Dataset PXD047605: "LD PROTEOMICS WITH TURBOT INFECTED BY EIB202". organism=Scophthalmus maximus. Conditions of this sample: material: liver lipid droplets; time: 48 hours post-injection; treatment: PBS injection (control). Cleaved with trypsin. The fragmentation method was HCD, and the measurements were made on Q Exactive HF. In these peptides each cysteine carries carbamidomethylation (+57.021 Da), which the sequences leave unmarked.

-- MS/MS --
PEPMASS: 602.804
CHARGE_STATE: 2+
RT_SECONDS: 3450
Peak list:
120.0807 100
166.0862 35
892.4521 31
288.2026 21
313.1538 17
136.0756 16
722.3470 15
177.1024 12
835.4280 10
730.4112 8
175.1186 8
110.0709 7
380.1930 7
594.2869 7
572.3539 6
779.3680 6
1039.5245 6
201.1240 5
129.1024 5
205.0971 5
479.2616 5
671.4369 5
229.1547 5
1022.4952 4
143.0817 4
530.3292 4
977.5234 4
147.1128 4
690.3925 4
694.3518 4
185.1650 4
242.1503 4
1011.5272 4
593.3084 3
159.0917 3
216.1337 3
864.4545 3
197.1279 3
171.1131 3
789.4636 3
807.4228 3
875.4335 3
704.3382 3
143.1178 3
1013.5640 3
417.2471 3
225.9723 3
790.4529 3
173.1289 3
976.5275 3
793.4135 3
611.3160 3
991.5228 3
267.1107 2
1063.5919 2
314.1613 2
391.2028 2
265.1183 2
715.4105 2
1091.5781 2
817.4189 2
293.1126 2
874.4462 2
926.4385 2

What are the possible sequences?
LEHVDQLGFF
P(correct): 99%

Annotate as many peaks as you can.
[(110.0709, "Imm-H"), (120.0807, "Imm-F"), (143.1178, "internal LG-CO"), (166.0862, "y1"), (171.1131, "internal LG"), (177.1024, "internal GF-CO"), (205.0971, "internal GF"), (242.1503, "internal QL"), (267.1107, "internal EH"), (313.1538, "y2"), (380.1930, "b3"), (479.2616, "b4"), (594.2869, "b5"), (611.3160, "y5"), (694.3518, "a6"), (704.3382, "b6-H2O"), (722.3470, "b6"), (817.4189, "b7-H2O"), (835.4280, "b7"), (864.4545, "a8"), (874.4462, "b8-H2O"), (875.4335, "b8-NH3"), (892.4521, "b8"), (1011.5272, "a9"), (1022.4952, "b9-NH3"), (1039.5245, "b9")]